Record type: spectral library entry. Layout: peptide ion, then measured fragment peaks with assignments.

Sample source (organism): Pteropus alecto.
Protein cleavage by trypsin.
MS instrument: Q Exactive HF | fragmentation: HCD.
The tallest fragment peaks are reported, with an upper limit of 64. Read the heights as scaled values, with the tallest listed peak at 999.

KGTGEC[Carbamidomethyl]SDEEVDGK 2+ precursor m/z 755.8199
101.072 112
101.108 71 a1
102.056 165 E immonium
110.072 147
120.081 449
129.103 999 y1-H2O
130.087 198 y1-NH3
136.077 231
147.113 377 y1
159.078 65
159.093 110
167.094 74
169.097 71 b2-NH3
173.130 212
175.120 258
183.114 84
185.092 62
186.125 275 b2
187.109 60 y2-NH3
199.181 62
201.125 153
204.118 65
204.135 881 y2
207.113 141
213.088 62
221.129 576
231.096 83
231.116 69
249.124 240
255.146 127
272.172 240
301.152 67 y3-H2O
319.162 449 y3
332.162 318
350.174 119
403.235 65
418.231 150 y4
473.238 102 b5
501.251 64
523.265 513
544.249 58
601.333 161
640.171 102
647.144 65
700.401 154
701.395 58
746.815 154 p-H2O^2+
791.353 69 y7
831.438 253
835.322 161 b8
868.386 76
960.488 145
964.366 84 b9
1038.401 74 y9
1061.533 387
1093.415 189 b10
1094.405 104
1160.592 64
1192.478 99 b11
1261.638 141
1262.657 85
1289.519 58 b12-H2O
1307.506 193 b12
1382.534 121 y13
Posterior probability: 0.99

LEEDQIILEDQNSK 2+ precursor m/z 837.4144
101.071 181 Q immonium
102.055 112 E immonium
129.066 83
129.102 123 y1-H2O
130.087 64 y1-NH3
147.113 114 y1
197.129 103
199.181 87 internal-II-CO
214.155 57 internal-QI-CO
215.139 795 a2
227.066 133
227.176 122 internal-II
234.145 161 y2
241.082 112 internal-EE-H2O
242.150 72 internal-QI
243.134 800 b2
244.093 442 internal-DQ
244.133 65
259.092 86 internal-EE
262.104 75
331.160 62 y3-NH3
338.209 66
348.188 266 y3
355.125 347 internal-EDQ-H2O
356.108 147
357.177 172 internal-DQI
372.177 134 b3
373.135 320 internal-EDQ
423.188 97
440.215 101
441.205 57
458.231 136 y4-H2O
459.219 199 y4-NH3
468.209 123
469.193 58 b4-H2O
470.257 74
476.247 239 y4
484.168 62
486.219 251 internal-EDQI
487.207 160 b4
502.177 80 internal-EEDQ
504.229 120
591.274 396 y5
597.249 124 b5-H2O
598.239 80 b5-NH3
599.310 99
600.286 57
615.262 280 b5
683.324 75
700.348 56 a6
702.302 103 y6-H2O
703.294 59 y6-NH3
710.336 59 b6-H2O
720.315 477 y6
728.350 184 b6
816.374 78 y7-NH3
833.400 856 y7
929.468 65
946.484 999 y8
1059.566 316 y9
1170.597 75 y10-NH3
1187.623 64 y10
1302.655 102 y11
1431.705 78 y12
Posterior probability: 0.99

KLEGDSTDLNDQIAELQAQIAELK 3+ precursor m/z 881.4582
101.071 386 Q immonium
102.055 141 E immonium
129.066 145
129.102 975 y1-H2O
130.086 273 y1-NH3
133.061 157
147.113 604 y1
157.134 127 internal-IA-CO
173.092 157 internal-AE-CO
185.128 222 internal-IA
197.129 227
200.103 286 internal-QA
201.087 641 internal-AE
201.124 128
214.155 148 internal-QI-CO
215.139 212
225.123 167
230.077 301 internal-ND
242.150 433 internal-QI
242.186 191 b2
244.093 386 internal-DQ
247.104 125
260.197 681 y2
311.134 126
313.187 277 internal-QIA
314.169 387 internal-IAE
328.162 152 internal-QAQ
343.161 128 internal-DLN
353.181 155
358.136 258 internal-NDQ
371.230 603 b3
389.241 355 y3
424.219 267
441.243 120 internal-LQAQ
442.224 212
460.277 761 y4
471.222 123 internal-LNDQ
513.267 208
543.278 229 b5
573.360 456 y5
594.774 423 b11^2+
603.286 180
641.316 125
650.292 138 b12-NH3^2+
658.802 235 b12^2+
684.393 123 y6-NH3
701.423 310 y6
715.343 226 b13^2+
731.361 215 b7
754.409 210
772.457 973 y7
846.384 856 b8
883.490 340 y8-NH3
900.516 814 y8
959.466 526 b9
1013.600 592 y9
1073.509 300 b10
1142.643 536 y10
1188.527 367
1213.679 999 y11
1299.586 131
1316.598 564 b12
1318.586 160
1429.676 137 b13
Posterior probability: 0.99

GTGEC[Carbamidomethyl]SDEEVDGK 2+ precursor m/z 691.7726
101.071 259
102.056 283 E immonium
110.072 538
120.213 165
129.103 633 y1-H2O
130.087 228 y1-NH3
131.082 587 a2
133.043 381 C(cam) immonium
134.396 153
136.076 356
141.066 515 b2-H2O
143.118 209
147.113 290 y1
154.761 172
157.061 188
159.077 544 b2
175.119 200
187.072 578 internal-GE
198.087 540 b3-H2O
200.139 340
204.134 639 y2
319.162 999 y3
327.130 211 b4-H2O
418.229 246 y4
437.347 192
475.381 214
526.102 271
676.316 291 y6
791.337 342 y7
878.367 653 y8
946.854 204
1038.389 506 y9
1039.407 258
1049.674 210
1074.960 201
1322.216 263
Posterior probability: 0.99